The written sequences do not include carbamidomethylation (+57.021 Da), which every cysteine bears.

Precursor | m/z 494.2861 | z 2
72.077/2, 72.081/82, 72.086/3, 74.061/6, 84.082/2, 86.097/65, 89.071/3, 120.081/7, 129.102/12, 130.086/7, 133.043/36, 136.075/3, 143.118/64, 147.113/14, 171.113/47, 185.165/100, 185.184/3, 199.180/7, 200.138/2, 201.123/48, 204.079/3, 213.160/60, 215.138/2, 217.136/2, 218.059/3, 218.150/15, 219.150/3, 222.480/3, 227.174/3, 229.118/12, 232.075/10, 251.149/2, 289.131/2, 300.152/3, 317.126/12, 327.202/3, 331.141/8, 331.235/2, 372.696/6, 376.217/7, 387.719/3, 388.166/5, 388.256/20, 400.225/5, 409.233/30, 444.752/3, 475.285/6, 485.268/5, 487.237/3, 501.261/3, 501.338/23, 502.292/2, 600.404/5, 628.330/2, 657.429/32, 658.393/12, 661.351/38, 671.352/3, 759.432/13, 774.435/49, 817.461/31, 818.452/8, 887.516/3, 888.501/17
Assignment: VACGVIGLAK (secure)
Modified residues: only the fixed ones
Molecular formula: C43H78N12O12S
Precursor error: -0.6 ppm
Matched intensity: 61%
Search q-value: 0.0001
Measured neutral mass: 986.558 Da
Explained peaks:
  72.081 immonium V
  84.082 immonium K-NH3
  86.097 immonium L/I
  129.102 y1-H2O
  130.086 y1-NH3
  133.043 immonium C(cam)
  143.118 a2
  147.113 y1
  171.113 b2
  200.138 y2-H2O
  201.123 y2-NH3
  204.079 AC-CO internal
  218.059 CG internal
  218.150 y2
  232.075 AC internal
  317.126 CGV internal
  327.202 GVIG internal
  331.141 b3
  331.235 y3
  388.166 b4
  388.256 y4
  409.233 y8++
  444.752 y9++
  487.237 b5
  501.338 y5
  600.404 y6
  657.429 y7
  817.461 y8
  888.501 y9
Probable co-eluting peptide: VLLGEVSAAK (2+, m/z 493.80): b2 213.160, y4 376.217, y5 475.285, y7 661.351, y8 774.435, y9 887.516

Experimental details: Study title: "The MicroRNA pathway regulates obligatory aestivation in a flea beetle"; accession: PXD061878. Origin (species): Psylliodes chrysocephalus. The sample: material: whole body, adult females (pool of 4). Protein digestion was performed with trypsin. Measured on Q Exactive (HCD).